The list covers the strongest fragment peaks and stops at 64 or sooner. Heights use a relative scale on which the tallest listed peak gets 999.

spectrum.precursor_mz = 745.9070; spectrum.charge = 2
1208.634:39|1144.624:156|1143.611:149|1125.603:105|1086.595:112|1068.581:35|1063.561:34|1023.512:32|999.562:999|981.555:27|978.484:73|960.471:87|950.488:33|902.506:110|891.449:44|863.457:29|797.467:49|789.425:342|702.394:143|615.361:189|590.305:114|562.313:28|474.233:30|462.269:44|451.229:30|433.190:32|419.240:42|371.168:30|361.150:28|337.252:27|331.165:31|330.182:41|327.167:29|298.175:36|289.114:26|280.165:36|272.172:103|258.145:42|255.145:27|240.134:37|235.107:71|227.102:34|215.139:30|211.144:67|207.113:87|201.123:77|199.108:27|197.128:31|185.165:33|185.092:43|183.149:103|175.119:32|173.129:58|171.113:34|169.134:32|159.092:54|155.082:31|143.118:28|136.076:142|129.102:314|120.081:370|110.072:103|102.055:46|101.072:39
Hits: {"FSLGSPLSSPVFPR": "secure"}
Mods: none
Molecular formula: C70H107N17O19
Monoisotopic mass: 1489.7929 Da
Precursor mass error: +4.4 ppm
Backbone bonds with an ion: 9 of 13
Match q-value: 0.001
Protein: Desmin (Des, P31001)
Taxon: Mus musculus
Ions assigned: 120.08 is imm F | 143.12 is internal LG-28 | 169.13 is internal PV-28 | 171.11 is internal LG | 173.13 is internal SL-28 | 175.12 is y(1) | 183.15 is internal PL-28 | 185.09 is internal SP | 197.13 is internal PV | 201.12 is internal SL | 207.11 is a(2) | 211.14 is internal PL | 235.11 is b(2) | 240.13 is internal SLG-18 | 255.15 is y(2)-17 | 258.15 is internal SLG | 272.17 is y(2) | 280.17 is internal SPL-18 | 298.18 is internal SPL | 330.18 is b(3)-18 | 419.24 is y(3) | 474.23 is b(5)-18 | 615.36 is y(5) | 902.51 is y(8) | 981.56 is y(9)-18 | 999.56 is y(9) | 1068.58 is y(10)-18 | 1086.60 is y(10) | 1125.60 is y(11)-18 | 1143.61 is y(11) | 1144.62 is y(11) 13C

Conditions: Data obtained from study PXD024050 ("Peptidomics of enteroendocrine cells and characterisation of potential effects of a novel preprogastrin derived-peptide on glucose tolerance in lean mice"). Material from Mus musculus was analysed. Protease digestion: not performed. What were the spectra measured on? Q Exactive.